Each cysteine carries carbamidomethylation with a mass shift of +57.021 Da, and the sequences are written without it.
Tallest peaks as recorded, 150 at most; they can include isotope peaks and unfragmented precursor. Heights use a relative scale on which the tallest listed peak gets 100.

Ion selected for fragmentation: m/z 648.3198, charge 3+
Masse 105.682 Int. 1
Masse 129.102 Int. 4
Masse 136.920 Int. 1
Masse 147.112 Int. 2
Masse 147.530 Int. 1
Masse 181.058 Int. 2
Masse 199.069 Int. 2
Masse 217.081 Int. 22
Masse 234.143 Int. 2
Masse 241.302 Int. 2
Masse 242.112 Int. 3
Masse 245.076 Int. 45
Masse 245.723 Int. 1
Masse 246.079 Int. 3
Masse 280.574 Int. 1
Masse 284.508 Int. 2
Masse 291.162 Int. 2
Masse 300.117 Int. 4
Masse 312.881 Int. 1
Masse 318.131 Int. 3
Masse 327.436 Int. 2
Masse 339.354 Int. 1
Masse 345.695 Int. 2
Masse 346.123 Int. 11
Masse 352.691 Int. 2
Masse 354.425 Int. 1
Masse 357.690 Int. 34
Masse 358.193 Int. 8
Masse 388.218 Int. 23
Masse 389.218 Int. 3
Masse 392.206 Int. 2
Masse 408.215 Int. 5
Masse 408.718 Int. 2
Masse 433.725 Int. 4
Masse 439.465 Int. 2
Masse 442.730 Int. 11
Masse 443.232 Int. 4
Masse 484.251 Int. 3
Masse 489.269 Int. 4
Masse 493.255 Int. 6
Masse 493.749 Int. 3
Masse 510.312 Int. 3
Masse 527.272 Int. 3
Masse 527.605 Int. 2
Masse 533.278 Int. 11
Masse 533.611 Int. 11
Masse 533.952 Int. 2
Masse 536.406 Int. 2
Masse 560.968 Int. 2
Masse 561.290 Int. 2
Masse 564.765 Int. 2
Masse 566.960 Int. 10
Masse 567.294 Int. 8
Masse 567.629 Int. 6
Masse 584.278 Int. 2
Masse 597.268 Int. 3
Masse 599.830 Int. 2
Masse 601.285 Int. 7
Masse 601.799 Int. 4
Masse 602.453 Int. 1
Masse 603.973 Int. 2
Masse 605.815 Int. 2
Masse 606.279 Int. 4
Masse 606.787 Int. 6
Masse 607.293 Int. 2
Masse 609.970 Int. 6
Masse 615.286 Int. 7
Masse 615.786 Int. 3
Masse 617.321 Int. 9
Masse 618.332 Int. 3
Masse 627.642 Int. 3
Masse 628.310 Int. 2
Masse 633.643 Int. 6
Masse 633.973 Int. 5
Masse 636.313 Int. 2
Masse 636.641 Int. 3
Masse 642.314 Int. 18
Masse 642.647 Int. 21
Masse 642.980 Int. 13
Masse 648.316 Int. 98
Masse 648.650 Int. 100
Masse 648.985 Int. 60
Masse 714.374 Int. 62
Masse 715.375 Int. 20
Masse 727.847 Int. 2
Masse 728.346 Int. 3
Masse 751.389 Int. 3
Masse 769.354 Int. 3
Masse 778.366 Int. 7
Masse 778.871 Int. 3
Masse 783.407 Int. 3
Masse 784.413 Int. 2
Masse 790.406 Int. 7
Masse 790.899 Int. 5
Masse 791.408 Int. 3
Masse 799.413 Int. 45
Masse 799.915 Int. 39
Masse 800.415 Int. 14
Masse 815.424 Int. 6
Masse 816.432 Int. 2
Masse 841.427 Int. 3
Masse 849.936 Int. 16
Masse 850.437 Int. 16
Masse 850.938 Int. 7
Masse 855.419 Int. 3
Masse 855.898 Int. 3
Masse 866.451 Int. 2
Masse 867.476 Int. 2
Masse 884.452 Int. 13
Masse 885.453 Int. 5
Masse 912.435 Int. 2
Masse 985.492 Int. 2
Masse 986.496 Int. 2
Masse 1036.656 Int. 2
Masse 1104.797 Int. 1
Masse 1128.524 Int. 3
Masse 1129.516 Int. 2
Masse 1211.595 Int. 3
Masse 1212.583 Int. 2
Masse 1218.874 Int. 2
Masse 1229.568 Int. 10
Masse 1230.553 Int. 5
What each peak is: 648.650 precursor+++ isotope, 648.316 precursor+++, 714.374 y8, 648.985 precursor+++ 2nd isotope, 245.076 b2, 799.413 y17++, 799.915 y17++ isotope, 357.690 y8++, 388.218 y4, 217.081 a2, 642.647 precursor-H2O+++ isotope, 715.375 y8 isotope, 642.314 precursor-H2O+++, 850.437 y18++ isotope, 849.936 y18++, 800.415 y17++ 2nd isotope, 642.980 precursor-H2O+++ 2nd isotope, 346.123 b3, 533.278 y17+++, 533.611 y17+++ isotope, 566.960 y18+++, 1229.568 b12, 617.321 y7, 358.193 y8++ isotope, 567.294 y18+++ isotope, 615.286 b12++, 778.366 b16++, 850.938 y18++ 2nd isotope, 790.406 y17-H2O++, 567.629 y18+++ 2nd isotope, 609.970 y19+++, 815.424 y9, 408.215 y9++, 129.102 y1-H2O, 606.279 b12-H2O++, 489.269 y5, 242.112 int. PGS, 855.419 b8, 615.786 b12++ isotope, 246.079 b2 isotope, 769.354 b16-H2O++, 841.427 y18-NH3++, 389.218 y4 isotope, 1128.524 b11, 318.131 a3, 510.312 int. PGRAK, 728.346 b15++ isotope, 778.871 b16++ isotope, 727.847 b15++, 816.432 y9 isotope, 408.718 y9++ isotope, 147.112 y1, 234.143 y2, 291.162 y3, 564.765 b11++
Potential peptides:
  DETPGRAKGSETPGATPGSK	0.99
Mods: none; Share of listed intensity explained: 81%; Cleavages seen: 12 of 19; Source protein: Splicing factor 3B subunit 1 (SF3B1, O75533); Position in protein: 233-252; Order taken from the database: P4-K8, G9-E11, G14-A15

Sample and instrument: The sample derives from Homo sapiens. Fragmentation method: HCD.